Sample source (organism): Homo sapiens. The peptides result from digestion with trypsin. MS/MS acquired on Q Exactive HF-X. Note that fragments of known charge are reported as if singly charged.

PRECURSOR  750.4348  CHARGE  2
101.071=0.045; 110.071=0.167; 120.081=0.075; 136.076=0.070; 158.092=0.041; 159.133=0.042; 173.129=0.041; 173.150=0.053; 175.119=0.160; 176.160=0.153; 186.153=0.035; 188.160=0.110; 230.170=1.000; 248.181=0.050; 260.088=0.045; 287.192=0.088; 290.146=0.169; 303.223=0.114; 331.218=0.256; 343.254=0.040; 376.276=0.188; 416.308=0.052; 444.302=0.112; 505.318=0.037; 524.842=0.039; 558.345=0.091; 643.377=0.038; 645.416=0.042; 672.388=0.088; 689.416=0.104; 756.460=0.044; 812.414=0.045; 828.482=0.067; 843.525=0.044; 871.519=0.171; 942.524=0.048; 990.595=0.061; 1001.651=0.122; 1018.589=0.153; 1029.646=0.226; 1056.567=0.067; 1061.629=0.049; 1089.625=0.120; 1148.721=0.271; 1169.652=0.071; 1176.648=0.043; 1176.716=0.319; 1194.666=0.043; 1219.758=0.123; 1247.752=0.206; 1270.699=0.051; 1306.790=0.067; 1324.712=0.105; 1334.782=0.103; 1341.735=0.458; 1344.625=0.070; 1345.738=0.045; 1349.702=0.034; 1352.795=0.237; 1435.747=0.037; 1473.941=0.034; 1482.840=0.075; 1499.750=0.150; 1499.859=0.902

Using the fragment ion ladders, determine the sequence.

Precursor: m/z 750.4348; charge: 2+; neutral mass: 1498.855 Da.

y series from the C-terminal end, starting value H2O + H+ (19.018):
y ion 828.482: +809.464 = a gap, not read here
y ion 942.524: +114.042 = N
y ion 1056.567: +114.043 = N
y ion 1169.652: +113.085 = L/I
Last y ion to MH+: 330.21 = T with the terminal +229.16

Take a proton (1.007) as the start and read the b series from the N-terminus:
b1 331.218: +330.211 = T with the terminal +229.16
b2 444.302: +113.084 = L/I
b3 558.345: +114.043 = N
b4 672.388: +114.043 = N
b5 1029.646: +357.258 = K(+229.16)
b6 1176.716: +147.070 = F
b7 1247.752: +71.036 = A
b8 1334.782: +87.030 = S
Gap from the last b ion to MH+ - H2O: 147.07 = F

Spectrum assigned to (tmt)-TLNNK(tmt)FASF (calc. 1498.855 Da). Telling L from I takes more than these masses.

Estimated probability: 99%
Peak assignments:
- 828.482: y5
- 942.524: y6 +N
- 1056.567: y7 +N
- 1169.652: y8 +L
- 331.218: b1 +(tmt)-T
- 444.302: b2 +L
- 558.345: b3 +N
- 672.388: b4 +N
- 1029.646: b5 +K(tmt)
- 1176.716: b6 +F
- 1247.752: b7 +A
- 1334.782: b8 +S
- 303.223: a1
- 416.308: a2
- 1001.651: a5
- 1148.721: a6
- 1219.758: a7
- 1306.790: a8
- 1499.859: precursor
- 120.081: immonium F
- 230.170: tag ion